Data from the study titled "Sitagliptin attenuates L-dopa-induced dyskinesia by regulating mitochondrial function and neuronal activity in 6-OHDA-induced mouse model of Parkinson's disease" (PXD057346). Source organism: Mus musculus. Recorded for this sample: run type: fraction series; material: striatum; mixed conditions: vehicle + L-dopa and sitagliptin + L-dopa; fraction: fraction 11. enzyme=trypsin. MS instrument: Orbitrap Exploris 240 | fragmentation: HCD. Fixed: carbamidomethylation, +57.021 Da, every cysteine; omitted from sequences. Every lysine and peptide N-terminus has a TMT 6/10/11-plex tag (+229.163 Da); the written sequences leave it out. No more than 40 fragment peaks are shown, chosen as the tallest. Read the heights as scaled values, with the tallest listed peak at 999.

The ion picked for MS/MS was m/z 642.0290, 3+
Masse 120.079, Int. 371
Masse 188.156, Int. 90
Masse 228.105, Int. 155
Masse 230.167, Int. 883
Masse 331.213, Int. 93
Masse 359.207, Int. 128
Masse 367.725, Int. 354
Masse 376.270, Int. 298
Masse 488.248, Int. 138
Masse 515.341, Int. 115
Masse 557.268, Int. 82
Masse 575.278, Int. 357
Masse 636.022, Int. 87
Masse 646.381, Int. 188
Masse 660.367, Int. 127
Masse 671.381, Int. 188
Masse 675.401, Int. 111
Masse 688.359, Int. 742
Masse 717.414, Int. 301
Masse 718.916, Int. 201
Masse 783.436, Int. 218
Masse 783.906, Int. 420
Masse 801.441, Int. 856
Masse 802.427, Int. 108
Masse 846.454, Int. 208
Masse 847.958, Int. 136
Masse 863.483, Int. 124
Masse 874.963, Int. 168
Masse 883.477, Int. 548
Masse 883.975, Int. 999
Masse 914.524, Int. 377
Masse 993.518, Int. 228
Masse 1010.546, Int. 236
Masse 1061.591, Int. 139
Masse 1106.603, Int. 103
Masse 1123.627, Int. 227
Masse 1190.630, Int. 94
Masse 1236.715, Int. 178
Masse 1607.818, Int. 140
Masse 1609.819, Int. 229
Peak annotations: 230.167 whole tag, 801.441 b5, 688.359 b4, 914.524 b6, 120.079 immonium F, 575.278 b3, 367.725 y4^2+, 717.414 y4-NH3, 376.270 y1, 1010.546 y6, 993.518 y6-NH3, 1123.627 y7, 783.436 y11^2+, 846.454 y5-NH3, 718.916 y10^2+, 646.381 y3-NH3, 1236.715 y8, 1061.591 b7, 488.248 b2, 359.207 b1, 660.367 a4, 863.483 y5, 515.341 y2-NH3, 675.401 y9^2+, 1106.603 y7-NH3, 1190.630 b8, 331.213 a1, 636.022 precursor-H2O^3+, 557.268 b3-H2O
Best hit: EESLLLFEAMRK
Assignment confidence: 0.99
Other contenders: n/a
Mods: only the fixed ones
Calculated mass: 1923.0905 Da
Precursor mass error: -13.2 ppm
Bonds covered: 9 of 11
Source protein: Glutamine--tRNA ligase (Qars1, Q8BML9)
Precursor neutral mass: 1923.065 Da
Stretches of unproven order: A9-R11